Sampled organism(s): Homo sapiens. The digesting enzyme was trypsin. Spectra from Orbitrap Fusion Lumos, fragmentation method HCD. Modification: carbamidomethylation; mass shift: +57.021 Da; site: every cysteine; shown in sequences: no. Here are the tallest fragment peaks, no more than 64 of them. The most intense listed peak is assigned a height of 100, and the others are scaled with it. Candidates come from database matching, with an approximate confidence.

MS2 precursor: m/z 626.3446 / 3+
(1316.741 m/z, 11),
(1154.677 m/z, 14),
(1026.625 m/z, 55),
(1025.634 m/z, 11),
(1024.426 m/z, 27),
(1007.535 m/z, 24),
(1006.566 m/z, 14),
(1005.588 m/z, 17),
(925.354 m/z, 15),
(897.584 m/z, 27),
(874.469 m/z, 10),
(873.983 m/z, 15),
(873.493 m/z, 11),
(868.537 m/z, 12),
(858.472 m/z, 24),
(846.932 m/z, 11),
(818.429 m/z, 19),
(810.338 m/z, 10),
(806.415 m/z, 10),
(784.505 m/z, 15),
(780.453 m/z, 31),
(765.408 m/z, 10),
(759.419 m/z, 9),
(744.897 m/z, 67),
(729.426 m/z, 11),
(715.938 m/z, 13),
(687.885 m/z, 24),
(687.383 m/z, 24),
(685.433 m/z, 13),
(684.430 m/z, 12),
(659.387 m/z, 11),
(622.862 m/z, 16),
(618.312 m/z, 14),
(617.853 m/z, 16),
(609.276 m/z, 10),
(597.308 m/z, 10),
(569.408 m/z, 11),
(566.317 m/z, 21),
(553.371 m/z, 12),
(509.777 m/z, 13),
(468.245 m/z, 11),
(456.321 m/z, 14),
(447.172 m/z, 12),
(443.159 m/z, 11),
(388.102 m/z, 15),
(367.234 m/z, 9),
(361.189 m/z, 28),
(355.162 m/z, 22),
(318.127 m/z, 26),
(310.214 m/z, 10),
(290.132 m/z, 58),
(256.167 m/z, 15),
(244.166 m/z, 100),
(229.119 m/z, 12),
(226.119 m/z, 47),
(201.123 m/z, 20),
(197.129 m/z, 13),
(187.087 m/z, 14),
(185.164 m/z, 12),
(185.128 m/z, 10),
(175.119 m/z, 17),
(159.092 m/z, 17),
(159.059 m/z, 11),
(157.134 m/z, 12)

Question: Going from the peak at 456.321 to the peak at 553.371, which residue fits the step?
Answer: Gap of 97.050 observed, consistent with residue mass 97.053 for proline (P).

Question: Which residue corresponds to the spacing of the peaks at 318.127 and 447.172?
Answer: Peak-to-peak difference 129.045; matches glutamate (E), residue mass 129.043.

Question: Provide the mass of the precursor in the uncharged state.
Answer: 1876.012 Da, which is the difference m/z − 1.00728 multiplied by 3.

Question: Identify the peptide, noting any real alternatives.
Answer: MWEIAIQHALMPVIPK
Confidence in the match: confident

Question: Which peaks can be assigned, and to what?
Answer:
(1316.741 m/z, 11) unassigned,
(1154.677 m/z, 14) unassigned,
(1026.625 m/z, 55) unassigned,
(1025.634 m/z, 11) unassigned,
(1024.426 m/z, 27) unassigned,
(1007.535 m/z, 24) unassigned,
(1006.566 m/z, 14) unassigned,
(1005.588 m/z, 17) y9,
(925.354 m/z, 15) unassigned,
(897.584 m/z, 27) unassigned,
(874.469 m/z, 10) unassigned,
(873.983 m/z, 15) unassigned,
(873.493 m/z, 11) y15(2+),
(868.537 m/z, 12) y8,
(858.472 m/z, 24) unassigned,
(846.932 m/z, 11) unassigned,
(818.429 m/z, 19) unassigned,
(810.338 m/z, 10) unassigned,
(806.415 m/z, 10) unassigned,
(784.505 m/z, 15) unassigned,
(780.453 m/z, 31) y14(2+),
(765.408 m/z, 10) unassigned,
(759.419 m/z, 9) unassigned,
(744.897 m/z, 67) unassigned,
(729.426 m/z, 11) unassigned,
(715.938 m/z, 13) y13(2+),
(687.885 m/z, 24) unassigned,
(687.383 m/z, 24) unassigned,
(685.433 m/z, 13) unassigned,
(684.430 m/z, 12) unassigned,
(659.387 m/z, 11) y12(2+),
(622.862 m/z, 16) unassigned,
(618.312 m/z, 14) unassigned,
(617.853 m/z, 16) unassigned,
(609.276 m/z, 10) unassigned,
(597.308 m/z, 10) b10(2+),
(569.408 m/z, 11) unassigned,
(566.317 m/z, 21) unassigned,
(553.371 m/z, 12) y5,
(509.777 m/z, 13) unassigned,
(468.245 m/z, 11) unassigned,
(456.321 m/z, 14) y4,
(447.172 m/z, 12) b3,
(443.159 m/z, 11) unassigned,
(388.102 m/z, 15) unassigned,
(367.234 m/z, 9) unassigned,
(361.189 m/z, 28) unassigned,
(355.162 m/z, 22) unassigned,
(318.127 m/z, 26) b2,
(310.214 m/z, 10) PVI internal,
(290.132 m/z, 58) a2,
(256.167 m/z, 15) unassigned,
(244.166 m/z, 100) y2,
(229.119 m/z, 12) unassigned,
(226.119 m/z, 47) unassigned,
(201.123 m/z, 20) unassigned,
(197.129 m/z, 13) unassigned,
(187.087 m/z, 14) unassigned,
(185.164 m/z, 12) unassigned,
(185.128 m/z, 10) unassigned,
(175.119 m/z, 17) unassigned,
(159.092 m/z, 17) Imm-W,
(159.059 m/z, 11) unassigned,
(157.134 m/z, 12) unassigned

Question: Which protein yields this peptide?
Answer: Serine/threonine-protein kinase D1 (PRKD1, Q15139), residues 531 to 546.